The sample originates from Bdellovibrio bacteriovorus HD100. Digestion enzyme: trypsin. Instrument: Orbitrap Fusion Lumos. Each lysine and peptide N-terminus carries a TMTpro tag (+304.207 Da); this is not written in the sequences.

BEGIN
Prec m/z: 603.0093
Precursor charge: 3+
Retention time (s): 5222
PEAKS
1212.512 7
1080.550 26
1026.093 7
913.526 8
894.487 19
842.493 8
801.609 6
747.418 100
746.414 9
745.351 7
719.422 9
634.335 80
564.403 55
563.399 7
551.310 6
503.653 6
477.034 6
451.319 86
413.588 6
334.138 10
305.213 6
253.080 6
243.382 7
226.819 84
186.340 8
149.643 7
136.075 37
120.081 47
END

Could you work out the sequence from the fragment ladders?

Since the precursor at m/z 603.0093 has charge 3+, its neutral mass is 1806.006 Da.

Series: y; read from: C-terminus; start: water plus a proton (19.018):
y1 451.319: +432.301 = K(+304.21)
y2 564.403: +113.084 = L/I
y4 842.493: +278.090 = maybe D + Y, or F + M, or M + M(+15.99); order not shown
y5 913.526: +71.033 = A
Interval from the last y ion to the full peptide (MH+): 893.49 = a gap, left open

With a proton (1.007) as the starting point, the b ladder from the N-terminus reads:
b ion 634.335: +633.328 = a gap, left open
b ion 747.418: +113.083 = L/I
b ion 894.487: +147.069 = F
b ion 1080.550: +186.063 = maybe W, or A + D, or E + G; order not shown
Subtracting water and the last b ion from MH+: 708.45 = a gap, left open

From b 1080.550, y 842.493 and the neutral mass: 115.02 = D
From b 1080.550, y 564.403 and the neutral mass: 163.07 = Y

Sequence with mass gaps: [633.328]LFADYLK. L stands for leucine or isoleucine, which have the same mass.

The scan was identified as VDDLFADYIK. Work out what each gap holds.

Gap 633.328 -> [TMTpro]-VDD (633.329)
Calculated mass 1806.006 Da; observed 1806.006 Da.

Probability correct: 0.99
Peak labels: Imm-F (120.081) | Imm-Y (136.075) | cleaved tag (305.213) | FAD internal (334.138) | y1 (451.319) | y2 (564.403) | b3 (634.335) | a4 (719.422) | b4 (747.418) | y4 (842.493) | b5 (894.487) | y5 (913.526) | b7 (1080.550)